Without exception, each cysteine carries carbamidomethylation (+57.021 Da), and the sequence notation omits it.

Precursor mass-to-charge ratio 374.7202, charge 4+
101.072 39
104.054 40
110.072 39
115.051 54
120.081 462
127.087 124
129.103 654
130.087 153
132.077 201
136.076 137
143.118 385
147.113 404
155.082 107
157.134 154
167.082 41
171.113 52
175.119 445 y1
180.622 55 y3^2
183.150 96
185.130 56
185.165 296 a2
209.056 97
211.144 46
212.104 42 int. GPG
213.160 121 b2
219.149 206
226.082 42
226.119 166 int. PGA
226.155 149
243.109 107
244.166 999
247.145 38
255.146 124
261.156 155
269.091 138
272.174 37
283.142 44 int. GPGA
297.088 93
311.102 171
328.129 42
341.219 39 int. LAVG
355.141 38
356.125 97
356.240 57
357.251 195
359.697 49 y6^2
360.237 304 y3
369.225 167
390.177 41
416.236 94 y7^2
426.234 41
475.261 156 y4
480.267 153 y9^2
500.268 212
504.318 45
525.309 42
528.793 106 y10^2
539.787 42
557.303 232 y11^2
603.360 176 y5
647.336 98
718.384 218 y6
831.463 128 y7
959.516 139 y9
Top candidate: VLAVGPGALDKDGKR 99%
Modifications: none
Chemical formula: C65H114N20O20
Calculated monoisotopic mass: 1494.8518 Da
Intensity explained: 31%
Backbone bonds with an ion: 10 of 14
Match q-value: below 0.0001
Organism: Neurospora crassa
Neutral mass: 1494.852 Da
Residues whose order the peaks leave open: V1-L2, A3-V4, G7-A8, G13-K14

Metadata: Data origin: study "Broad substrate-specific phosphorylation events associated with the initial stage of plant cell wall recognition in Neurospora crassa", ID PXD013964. The biological source of the sample is Neurospora crassa. Sample details: strain: FGSC 2489; genotype: wild type; medium: Vogel's salts, pre-grown on 2% sucrose; treatment: cellobiose; dose: 0.5%; time: 2 minute. The peptides come from proteins digested with trypsin. Instrument of acquisition: Q Exactive.